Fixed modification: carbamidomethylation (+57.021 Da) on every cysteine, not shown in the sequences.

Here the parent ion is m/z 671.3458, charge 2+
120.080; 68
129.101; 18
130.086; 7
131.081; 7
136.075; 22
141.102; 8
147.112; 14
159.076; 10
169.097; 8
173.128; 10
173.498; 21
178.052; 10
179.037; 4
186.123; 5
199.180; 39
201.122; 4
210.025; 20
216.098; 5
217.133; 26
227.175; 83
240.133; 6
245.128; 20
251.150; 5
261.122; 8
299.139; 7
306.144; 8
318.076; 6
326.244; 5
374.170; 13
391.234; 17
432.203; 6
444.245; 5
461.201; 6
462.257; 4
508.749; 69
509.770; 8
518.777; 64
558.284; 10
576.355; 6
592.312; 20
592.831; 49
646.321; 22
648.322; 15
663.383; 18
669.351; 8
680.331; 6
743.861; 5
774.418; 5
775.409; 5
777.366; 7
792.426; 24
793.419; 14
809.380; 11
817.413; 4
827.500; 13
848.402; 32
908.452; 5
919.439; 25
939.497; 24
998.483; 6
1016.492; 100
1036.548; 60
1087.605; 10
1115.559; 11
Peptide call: SAFPFESGKPFK
Reliability: 99%
Mods: none
Elemental formula: C65H92N14O17
Mass error: +0.4 ppm
Intensity explained: 36%
Bonds covered: 8 of 11
Source protein: Galectin-3 (Lgals3, P16110)
Protein positions: 202-213
Protein's organism: Mus musculus
Precursor neutral mass: 1340.677 Da
Cleavage: one end was not made by the enzyme
Fragment annotation: 120.08 -> Imm-F | 129.10 -> y1-H2O | 130.09 -> y1-NH3 | 131.08 -> a2 | 147.11 -> y1 | 159.08 -> b2 | 306.14 -> b3 | 374.17 -> int(PFE) | 391.23 -> y3 | 461.20 -> int(PFES) | 509.77 -> y9-H2O^2 | 518.78 -> y9^2 | 576.36 -> y5 | 592.31 -> y10^2 | 646.32 -> int(PFESGK) | 663.38 -> y6 | 774.42 -> y7-H2O | 792.43 -> y7 | 939.50 -> y8 | 1036.55 -> y9

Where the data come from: Sample organism: Mus musculus. The protein sample was treated with trypsin for digestion. Instrument: Orbitrap Fusion Lumos; fragmentation: HCD.